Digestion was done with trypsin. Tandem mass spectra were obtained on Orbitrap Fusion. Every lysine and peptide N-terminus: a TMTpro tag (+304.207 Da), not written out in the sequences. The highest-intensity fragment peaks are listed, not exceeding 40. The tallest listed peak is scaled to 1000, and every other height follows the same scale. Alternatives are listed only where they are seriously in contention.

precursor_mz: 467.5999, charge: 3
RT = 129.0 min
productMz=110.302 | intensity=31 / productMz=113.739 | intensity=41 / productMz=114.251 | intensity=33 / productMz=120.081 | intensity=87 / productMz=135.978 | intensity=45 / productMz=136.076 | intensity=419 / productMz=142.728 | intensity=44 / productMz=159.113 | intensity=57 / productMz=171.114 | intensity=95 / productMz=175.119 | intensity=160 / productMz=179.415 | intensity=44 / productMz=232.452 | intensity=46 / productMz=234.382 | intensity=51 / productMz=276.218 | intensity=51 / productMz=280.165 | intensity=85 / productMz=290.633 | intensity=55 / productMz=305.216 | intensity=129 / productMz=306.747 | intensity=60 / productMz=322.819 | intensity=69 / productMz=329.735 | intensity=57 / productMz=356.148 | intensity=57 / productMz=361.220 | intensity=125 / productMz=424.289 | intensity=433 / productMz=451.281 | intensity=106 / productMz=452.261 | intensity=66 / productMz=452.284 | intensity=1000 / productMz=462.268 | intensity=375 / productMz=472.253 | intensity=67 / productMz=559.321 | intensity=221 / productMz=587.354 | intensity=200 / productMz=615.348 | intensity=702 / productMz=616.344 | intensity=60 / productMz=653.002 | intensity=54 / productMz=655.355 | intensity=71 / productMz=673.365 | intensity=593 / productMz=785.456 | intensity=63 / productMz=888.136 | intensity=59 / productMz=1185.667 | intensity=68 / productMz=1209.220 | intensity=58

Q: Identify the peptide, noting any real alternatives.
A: FYLGGPTSVR (0.99)

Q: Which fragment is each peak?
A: imm F at 120.081 | imm Y at 136.076 | int. LG at 171.114 | y(1) at 175.119 | y(5)(2+) at 280.165 | tag ion at 305.216 | y(3) at 361.220 | a(1) at 424.289 | b(1) at 452.284 | y(4) at 462.268 | y(5) at 559.321 | a(2) at 587.354 | b(2) at 615.348 | y(6) at 616.344 | y(7)-18 at 655.355 | y(7) at 673.365 | b(4) at 785.456

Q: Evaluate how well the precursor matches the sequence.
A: Referenced to the computed m/z of 467.6001, the error is -0.4 ppm.